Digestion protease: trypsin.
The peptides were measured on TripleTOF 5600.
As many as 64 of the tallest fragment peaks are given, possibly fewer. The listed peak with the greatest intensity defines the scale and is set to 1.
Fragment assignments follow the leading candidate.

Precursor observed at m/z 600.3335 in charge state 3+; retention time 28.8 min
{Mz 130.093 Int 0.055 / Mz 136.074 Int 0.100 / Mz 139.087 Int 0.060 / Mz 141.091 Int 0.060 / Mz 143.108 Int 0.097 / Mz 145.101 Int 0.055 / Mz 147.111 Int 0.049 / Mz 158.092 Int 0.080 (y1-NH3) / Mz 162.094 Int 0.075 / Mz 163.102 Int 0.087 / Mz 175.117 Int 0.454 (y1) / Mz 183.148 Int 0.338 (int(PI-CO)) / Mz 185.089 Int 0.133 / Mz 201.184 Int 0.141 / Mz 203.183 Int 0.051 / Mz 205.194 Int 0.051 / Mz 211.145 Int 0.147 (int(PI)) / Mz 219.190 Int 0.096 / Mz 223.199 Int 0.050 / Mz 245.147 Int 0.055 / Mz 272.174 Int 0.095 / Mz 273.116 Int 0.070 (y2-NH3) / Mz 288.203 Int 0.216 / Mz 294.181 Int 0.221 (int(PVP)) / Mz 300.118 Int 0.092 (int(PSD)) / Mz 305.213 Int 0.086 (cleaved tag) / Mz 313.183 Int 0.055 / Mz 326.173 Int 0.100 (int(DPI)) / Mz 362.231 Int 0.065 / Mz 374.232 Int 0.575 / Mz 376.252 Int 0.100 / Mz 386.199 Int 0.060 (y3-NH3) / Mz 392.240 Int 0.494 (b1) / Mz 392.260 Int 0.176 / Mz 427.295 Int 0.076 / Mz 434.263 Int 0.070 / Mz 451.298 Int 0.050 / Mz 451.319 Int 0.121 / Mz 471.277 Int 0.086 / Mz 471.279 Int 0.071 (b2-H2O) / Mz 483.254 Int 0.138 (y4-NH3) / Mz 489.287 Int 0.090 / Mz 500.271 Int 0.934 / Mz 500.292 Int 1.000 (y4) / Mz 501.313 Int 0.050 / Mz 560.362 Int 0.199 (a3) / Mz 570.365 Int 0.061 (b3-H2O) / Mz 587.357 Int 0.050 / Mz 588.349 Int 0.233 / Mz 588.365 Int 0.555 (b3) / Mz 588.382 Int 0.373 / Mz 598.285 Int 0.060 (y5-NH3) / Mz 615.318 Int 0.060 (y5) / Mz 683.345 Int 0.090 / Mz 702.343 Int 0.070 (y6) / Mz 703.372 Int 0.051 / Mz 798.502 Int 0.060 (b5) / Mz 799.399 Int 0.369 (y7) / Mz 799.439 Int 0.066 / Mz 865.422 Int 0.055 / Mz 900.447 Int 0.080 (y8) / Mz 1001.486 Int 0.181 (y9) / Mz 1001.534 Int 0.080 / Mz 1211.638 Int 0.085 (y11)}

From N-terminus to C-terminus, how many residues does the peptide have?
It contains 14 residues.

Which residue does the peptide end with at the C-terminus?
R, arginine.

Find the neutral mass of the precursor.
It is 1797.979 Da, since (m/z − 1.00728) × 3 gives that value.

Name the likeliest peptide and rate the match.
(+304.21)-SPVPITTPSDPIDR
Assignment confidence: high, 99%

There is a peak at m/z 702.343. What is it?
The signal at m/z 702.343 is annotated y6: the last 6 residues (SDPIDR), charge 1+.

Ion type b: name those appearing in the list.
b1, b3 and b5.

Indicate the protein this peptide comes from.
acetyl-CoA carboxylase (ACACB, A0ABI8AE72), residues 2017 to 2030.

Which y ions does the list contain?
y1, y4, y5, y6, y7, y8, y9 and y11.